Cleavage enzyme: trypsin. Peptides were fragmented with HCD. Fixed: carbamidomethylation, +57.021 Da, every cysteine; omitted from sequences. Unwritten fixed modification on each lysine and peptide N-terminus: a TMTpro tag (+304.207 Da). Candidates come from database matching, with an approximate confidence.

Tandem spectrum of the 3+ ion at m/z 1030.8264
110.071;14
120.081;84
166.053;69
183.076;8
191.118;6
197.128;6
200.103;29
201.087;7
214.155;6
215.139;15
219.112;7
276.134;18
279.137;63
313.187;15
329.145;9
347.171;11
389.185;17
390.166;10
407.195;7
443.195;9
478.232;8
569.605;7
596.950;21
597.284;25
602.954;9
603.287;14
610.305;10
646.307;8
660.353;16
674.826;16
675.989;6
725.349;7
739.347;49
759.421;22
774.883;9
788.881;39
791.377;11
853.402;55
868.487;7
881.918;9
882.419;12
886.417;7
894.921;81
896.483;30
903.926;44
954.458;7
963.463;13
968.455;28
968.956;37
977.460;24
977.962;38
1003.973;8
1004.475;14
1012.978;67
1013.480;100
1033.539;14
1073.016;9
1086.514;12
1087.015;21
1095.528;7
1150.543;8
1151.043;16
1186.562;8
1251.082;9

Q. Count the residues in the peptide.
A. Peptide length = 24 residues.

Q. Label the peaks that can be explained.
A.
166.053	y1 +M[Oxidation]
279.137	y2 +L
407.195	y3 +Q
478.232	y4 +A
660.353	b3 +PEE
759.421	b4 +V
896.483	b5 +H
1033.539	b6 +H
610.305	b8(2+) +GE
674.826	b9(2+) +E
739.347	b10(2+) +E
788.881	b11(2+) +V
853.402	b12(2+) +E
903.926	b13(2+) +T
977.460	b14(2+) +F
1012.978	b15(2+) +A
1086.514	b16(2+) +F
1150.543	b17(2+) +Q
215.139	y2-CH4SO
389.185	y3-H2O
390.166	y3-NH3
894.921	b13-H2O(2+)
968.455	b14-H2O(2+)
1003.973	b15-H2O(2+)
868.487	a5
183.076	int(AE-H2O)
191.118	int(FA-CO)
200.103	int(QA)
201.087	int(AE)
219.112	int(FA)
276.134	int(FQ)
313.187	int(IAQ)
329.145	int(QAE)
347.171	int(AFQ)
110.071	immonium H
120.081	immonium F
968.956	b14-H2O(2+) 13C
977.962	b14(2+) 13C
1004.475	b15-H2O(2+) 13C
1013.480	b15(2+) 13C
1087.015	b16(2+) 13C
1151.043	b17(2+) 13C

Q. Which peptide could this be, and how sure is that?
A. PEEVHHGEEEVETFAFQAEIAQLM[Oxidation] (secure)

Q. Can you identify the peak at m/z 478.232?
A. The ion y4 accounts for m/z 478.232: the last 4 residues (AQLM), charge 1+.

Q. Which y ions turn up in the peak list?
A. y1, y2, y3 and y4.

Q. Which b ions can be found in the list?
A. b3, b4, b5, b6, b8, b9, b10, b11, b12, b13, b14, b15, b16 and b17.

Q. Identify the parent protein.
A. Heat shock protein HSP 90-beta (HSP90AB1, P08238), residues 2 to 25.